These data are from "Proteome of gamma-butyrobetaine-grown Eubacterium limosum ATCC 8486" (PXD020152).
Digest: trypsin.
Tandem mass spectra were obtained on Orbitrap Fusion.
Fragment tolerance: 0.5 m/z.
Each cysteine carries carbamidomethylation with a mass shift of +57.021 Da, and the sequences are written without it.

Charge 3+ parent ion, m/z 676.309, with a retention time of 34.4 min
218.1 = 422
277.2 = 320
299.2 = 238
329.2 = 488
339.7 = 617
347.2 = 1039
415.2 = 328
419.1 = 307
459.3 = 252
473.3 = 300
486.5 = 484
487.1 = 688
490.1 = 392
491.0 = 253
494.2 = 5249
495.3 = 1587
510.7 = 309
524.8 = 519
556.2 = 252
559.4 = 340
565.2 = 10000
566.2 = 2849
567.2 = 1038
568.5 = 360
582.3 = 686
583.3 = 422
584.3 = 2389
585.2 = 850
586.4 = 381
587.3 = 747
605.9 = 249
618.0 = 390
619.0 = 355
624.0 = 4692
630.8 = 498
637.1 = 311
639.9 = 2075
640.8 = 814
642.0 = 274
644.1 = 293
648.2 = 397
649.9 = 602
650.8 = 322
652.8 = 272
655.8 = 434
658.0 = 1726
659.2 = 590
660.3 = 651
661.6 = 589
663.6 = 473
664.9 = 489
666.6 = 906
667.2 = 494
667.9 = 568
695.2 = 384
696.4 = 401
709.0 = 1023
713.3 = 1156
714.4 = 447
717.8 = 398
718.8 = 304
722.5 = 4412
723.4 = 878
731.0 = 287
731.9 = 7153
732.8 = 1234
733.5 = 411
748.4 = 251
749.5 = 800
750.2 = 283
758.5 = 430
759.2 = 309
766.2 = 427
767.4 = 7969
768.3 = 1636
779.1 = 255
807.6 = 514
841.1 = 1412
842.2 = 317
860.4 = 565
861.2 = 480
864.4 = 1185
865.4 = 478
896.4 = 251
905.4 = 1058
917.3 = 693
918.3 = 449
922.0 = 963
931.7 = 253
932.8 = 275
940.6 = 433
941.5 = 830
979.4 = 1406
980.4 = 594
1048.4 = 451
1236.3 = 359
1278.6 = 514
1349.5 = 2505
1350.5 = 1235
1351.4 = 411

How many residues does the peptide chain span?
It has 19 residues.

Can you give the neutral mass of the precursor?
From (m/z − 1.00728) × 3 we get 2025.905 Da.

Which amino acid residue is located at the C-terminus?
K (lysine).

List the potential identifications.
- AINDGLEM[+15.9949]GMDDAIAFEAK, 0.99

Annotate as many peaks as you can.
218.1 -> y2, 299.2 -> b3, 329.2 -> y3-H2O, 347.2 -> y3, 494.2 -> y4, 495.3 -> y4 M+1, 565.2 -> y5, 566.2 -> y5 M+1, 584.3 -> b6, 585.2 -> b6 M+1, 639.9 -> b12 2+, 658.0 -> y12 2+, 660.3 -> y6-H2O, 713.3 -> b7, 714.4 -> b7 M+1, 722.5 -> y13 2+, 731.9 -> b14 2+, 749.5 -> y7, 767.4 -> b15 2+, 841.1 -> b16 2+, 860.4 -> b8, 864.4 -> y8, 865.4 -> y8 M+1, 905.4 -> b17 2+, 917.3 -> b9, 918.3 -> b9 M+1, 922.0 -> y17 2+, 979.4 -> y9, 980.4 -> y9 M+1, 1048.4 -> b10, 1278.6 -> b12, 1349.5 -> b13, 1350.5 -> b13 M+1

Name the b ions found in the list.
b3, b6, b7, b8, b9, b10, b12, b13, b14, b15, b16 and b17.